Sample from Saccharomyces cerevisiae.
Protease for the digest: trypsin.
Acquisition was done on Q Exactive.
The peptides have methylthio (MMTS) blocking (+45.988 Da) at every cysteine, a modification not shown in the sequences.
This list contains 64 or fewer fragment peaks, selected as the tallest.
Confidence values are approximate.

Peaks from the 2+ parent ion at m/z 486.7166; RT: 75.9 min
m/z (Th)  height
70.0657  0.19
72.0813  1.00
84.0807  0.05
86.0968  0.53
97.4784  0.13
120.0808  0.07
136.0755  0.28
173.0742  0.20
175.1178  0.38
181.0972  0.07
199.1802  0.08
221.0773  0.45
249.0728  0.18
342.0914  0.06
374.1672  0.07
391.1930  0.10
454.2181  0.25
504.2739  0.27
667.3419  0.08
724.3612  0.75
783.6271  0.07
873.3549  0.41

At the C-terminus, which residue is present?
Residue: arginine (R).

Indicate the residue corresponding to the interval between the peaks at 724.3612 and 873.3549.
Here the gap is 148.9937, a match for cysteine (C) with methylthio (MMTS) blocking with its residue mass of 148.9969.

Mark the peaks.
175.1178 (y1 +R) | 391.1930 (y3 +TD) | 504.2739 (y4 +I) | 667.3419 (y5 +Y) | 724.3612 (y6 +G) | 873.3549 (y7 +C) | 249.0728 (b2 +VC) | 374.1672 (y3-NH3) | 221.0773 (a2) | 72.0813 (imm V) | 86.0968 (imm L/I) | 136.0755 (imm Y)

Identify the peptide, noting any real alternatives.
VCGYITDR
Posterior probability: 99%

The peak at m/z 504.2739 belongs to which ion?
m/z: 504.2739 | Ion: y4 | Description: the last 4 residues (ITDR), charge 1+

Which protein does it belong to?
Alpha-1,2-mannosyltransferase MNN2 (MNN2, P38069), residues 575 to 582.

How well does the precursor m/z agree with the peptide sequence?
The computed m/z is 486.7175; the error is therefore -1.9 ppm.